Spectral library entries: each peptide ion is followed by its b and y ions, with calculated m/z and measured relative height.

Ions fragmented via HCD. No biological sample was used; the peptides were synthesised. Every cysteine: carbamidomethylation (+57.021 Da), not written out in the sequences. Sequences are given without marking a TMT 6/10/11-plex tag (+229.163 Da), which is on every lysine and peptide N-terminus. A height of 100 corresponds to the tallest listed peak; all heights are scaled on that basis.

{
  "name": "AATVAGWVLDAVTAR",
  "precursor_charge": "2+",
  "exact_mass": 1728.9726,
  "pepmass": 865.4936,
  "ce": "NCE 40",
  "peakList": [[175.119, 30, "y1"], [246.156, 7, "y2"], [301.207, 40, "b1"], [347.204, 6, "y3"], [372.244, 32, "b2"], [446.272, 4, "y4"], [473.292, 50, "b3"], [517.309, 100, "y5"], [572.361, 26, "b4"], [632.336, 6, "y6"], [643.398, 19, "b5"], [700.419, 33, "b6"], [745.420, 5, "y7"], [844.489, 4, "y8"], [886.498, 17, "b7"], [985.567, 8, "b8"], [1030.568, 3, "y9"], [1087.589, 10, "y10"], [1098.651, 1, "b9"], [1158.627, 12, "y11"], [1213.678, 5, "b10"], [1257.695, 5, "y12"], [1284.715, 1, "b11"], [1358.743, 4, "y13"], [1429.780, 4, "y14"]]
}

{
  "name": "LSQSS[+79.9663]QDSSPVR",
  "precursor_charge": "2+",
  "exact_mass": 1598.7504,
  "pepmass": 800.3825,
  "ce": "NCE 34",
  "peakList": [[175.119, 50, "y1"], [343.254, 39, "b1"], [371.240, 15, "y3"], [430.286, 16, "b2"], [458.272, 14, "y4"], [545.304, 100, "y5"], [558.345, 19, "b3"], [645.377, 9, "b4"], [660.331, 9, "y6"], [788.390, 22, "y7"], [1055.461, 10, "b7"]]
}

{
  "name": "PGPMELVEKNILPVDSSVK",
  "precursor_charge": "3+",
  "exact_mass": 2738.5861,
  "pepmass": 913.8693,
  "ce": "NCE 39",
  "peakList": [[376.276, 96, "y1"], [384.244, 18, "b2"], [475.344, 12, "y2"], [481.297, 4, "b3"], [537.324, 4, "y8(2+)"], [562.376, 12, "y3"], [612.338, 5, "b4"], [649.408, 61, "y4"], [720.420, 20, "b9(2+)"], [741.380, 16, "b5"], [764.435, 30, "y5"], [777.442, 96, "b10(2+)"], [829.516, 11, "y11(2+)"], [833.984, 71, "b11(2+)"], [854.464, 16, "b6"], [863.504, 21, "y6"], [890.526, 68, "b12(2+)"], [943.572, 5, "y13(2+)"], [953.533, 11, "b7"], [960.556, 100, "y7"], [1046.100, 16, "b15(2+)"], [1073.640, 27, "y8"], [1082.575, 9, "b8"], [1133.132, 4, "b17(2+)"], [1178.682, 4, "y17(2+)"], [1186.724, 5, "y9"], [1300.767, 5, "y10"], [1553.876, 4, "b10"]]
}

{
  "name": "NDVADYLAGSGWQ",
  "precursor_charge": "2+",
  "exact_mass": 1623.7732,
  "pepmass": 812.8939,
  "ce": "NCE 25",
  "peakList": [[147.076, 90, "y1"], [333.156, 59, "y2"], [344.213, 2, "b1"], [390.177, 22, "y3"], [477.209, 16, "y4"], [534.231, 47, "y5"], [558.308, 16, "b3"], [605.268, 36, "y6"], [629.346, 15, "b4"], [718.352, 10, "y7"], [744.373, 50, "b5"], [881.415, 2, "y8"], [907.436, 68, "b6"], [1020.520, 92, "b7"], [1091.557, 100, "b8"], [1148.578, 30, "b9"], [1235.611, 40, "b10"], [1292.632, 81, "b11"], [1478.711, 16, "b12"]]
}